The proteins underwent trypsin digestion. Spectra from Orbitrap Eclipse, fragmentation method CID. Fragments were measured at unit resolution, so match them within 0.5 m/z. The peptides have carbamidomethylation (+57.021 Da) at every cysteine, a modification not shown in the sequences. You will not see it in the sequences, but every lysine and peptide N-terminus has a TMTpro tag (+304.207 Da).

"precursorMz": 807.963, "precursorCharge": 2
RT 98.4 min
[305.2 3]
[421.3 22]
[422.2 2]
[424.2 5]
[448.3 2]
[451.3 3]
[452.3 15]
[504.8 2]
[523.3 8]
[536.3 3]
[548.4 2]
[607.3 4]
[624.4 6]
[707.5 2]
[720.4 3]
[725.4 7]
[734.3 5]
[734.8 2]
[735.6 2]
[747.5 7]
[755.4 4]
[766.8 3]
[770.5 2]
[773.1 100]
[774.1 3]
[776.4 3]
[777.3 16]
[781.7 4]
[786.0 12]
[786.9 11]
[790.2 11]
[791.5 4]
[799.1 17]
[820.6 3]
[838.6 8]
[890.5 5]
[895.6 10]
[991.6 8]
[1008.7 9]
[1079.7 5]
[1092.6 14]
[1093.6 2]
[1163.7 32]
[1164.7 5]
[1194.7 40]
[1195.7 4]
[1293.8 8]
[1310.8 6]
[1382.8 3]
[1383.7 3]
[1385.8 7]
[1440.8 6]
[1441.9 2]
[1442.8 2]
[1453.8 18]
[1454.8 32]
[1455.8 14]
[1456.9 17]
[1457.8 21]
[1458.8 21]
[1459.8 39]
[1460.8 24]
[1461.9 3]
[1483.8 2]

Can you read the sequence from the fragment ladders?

The 2+ precursor ion, m/z 807.963, has neutral mass 1613.911 Da.

y series read C-terminus first; origin at water plus a proton (19.018):
y(n) 421.3: +402.3 = a gap, not read here
y(n) 536.3: +115.0 = D
y(n) 607.3: +71.0 = A
y(n) 720.4: +113.1 = L/I
y(n) 777.3: +56.9 = G
y(n) 890.5: +113.2 = L/I
y(n) 991.6: +101.1 = T
y(n) 1092.6: +101.0 = T
y(n) 1163.7: +71.1 = A
MH+ - last y ion: 451.2 = F with the terminal +304.21

b series, reading in from the N-terminus, initial value a proton (1.007):
b1 452.3: +451.3 = F with the terminal +304.21
b2 523.3: +71.0 = A
b3 624.4: +101.1 = T
b4 725.4: +101.0 = T
b5 838.6: +113.2 = L/I
b6 895.6: +57.0 = G
b7 1008.7: +113.1 = L/I
b8 1079.7: +71.0 = A
b9 1194.7: +115.0 = D
b10 1293.8: +99.1 = V
b11 1440.8: +147.0 = F
Last b ion to MH+ minus water: 156.1 = R

FATTLGIADVFR matches; calculated mass 1613.910 Da. Caveat: nothing in these steps tells L from I.

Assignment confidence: 99%
Annotated peaks: 421.3 -> y3 | 536.3 -> y4 | 607.3 -> y5 | 720.4 -> y6 | 777.3 -> y7 | 890.5 -> y8 | 991.6 -> y9 | 1092.6 -> y10 | 1163.7 -> y11 | 452.3 -> b1 | 523.3 -> b2 | 624.4 -> b3 | 725.4 -> b4 | 838.6 -> b5 | 895.6 -> b6 | 1008.7 -> b7 | 1079.7 -> b8 | 1194.7 -> b9 | 1293.8 -> b10 | 1440.8 -> b11 | 305.2 -> y2-17 | 707.5 -> b4-18 | 820.6 -> b5-18 | 424.2 -> a1 | 799.1 -> precursor-18(2+) | 422.2 -> y3 M+1 | 1093.6 -> y10 M+1 | 1164.7 -> y11 M+1 | 1195.7 -> b9 M+1 | 1441.9 -> b11 M+1